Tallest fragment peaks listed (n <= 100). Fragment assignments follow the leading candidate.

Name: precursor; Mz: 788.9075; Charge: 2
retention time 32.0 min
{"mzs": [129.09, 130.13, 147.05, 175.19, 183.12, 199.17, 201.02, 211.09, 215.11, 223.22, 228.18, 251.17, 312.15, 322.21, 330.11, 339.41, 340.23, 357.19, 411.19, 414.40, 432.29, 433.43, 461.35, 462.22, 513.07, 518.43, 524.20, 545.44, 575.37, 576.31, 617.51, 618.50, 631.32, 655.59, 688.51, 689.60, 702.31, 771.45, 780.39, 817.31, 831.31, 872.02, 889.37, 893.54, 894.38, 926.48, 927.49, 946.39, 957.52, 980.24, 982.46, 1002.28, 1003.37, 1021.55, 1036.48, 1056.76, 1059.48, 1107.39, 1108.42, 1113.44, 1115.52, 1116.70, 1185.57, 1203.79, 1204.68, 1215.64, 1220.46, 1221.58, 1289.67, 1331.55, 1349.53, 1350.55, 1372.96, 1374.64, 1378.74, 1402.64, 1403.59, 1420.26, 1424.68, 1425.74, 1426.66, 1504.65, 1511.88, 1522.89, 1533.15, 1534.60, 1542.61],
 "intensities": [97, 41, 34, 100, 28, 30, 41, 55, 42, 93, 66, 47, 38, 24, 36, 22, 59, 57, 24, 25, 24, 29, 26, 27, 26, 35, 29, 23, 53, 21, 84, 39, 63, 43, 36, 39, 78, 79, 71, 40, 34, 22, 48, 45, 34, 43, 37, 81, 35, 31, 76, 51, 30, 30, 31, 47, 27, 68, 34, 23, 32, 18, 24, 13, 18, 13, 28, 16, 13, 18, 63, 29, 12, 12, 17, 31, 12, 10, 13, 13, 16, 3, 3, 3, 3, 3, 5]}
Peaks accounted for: 175.19 y(1), 461.35 y(4), 631.32 y(6), 889.37 y(8), 1036.48 y(9), 1107.39 y(10), 1220.46 y(11), 1349.53 y(12), 228.18 b(2), 357.19 b(3), 688.51 b(6), 817.31 b(7), 946.39 b(8), 1059.48 b(9), 1331.55 b(12), 1402.64 b(13), 545.44 y(10)-18(2+), 211.09 b(2)-17, 524.20 b(5)-17, 1185.57 b(11)-18, 513.07 a(5), 1374.64 a(13), 1108.42 y(10) iso1, 1221.58 y(11) iso1, 1350.55 y(12) iso1, 1403.59 b(13) iso1
Call: AREIAFEELGSQAR - confident, 99%
Formula: C67H109N21O23
Monoisotopic mass: 1575.8005 Da
Explained intensity: 34%
Measured neutral mass: 1575.800 Da

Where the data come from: The enzyme used for digestion was trypsin. Fragmentation by HCD; spectra measured on Orbitrap Fusion. Fragment tolerance: 0.5 m/z.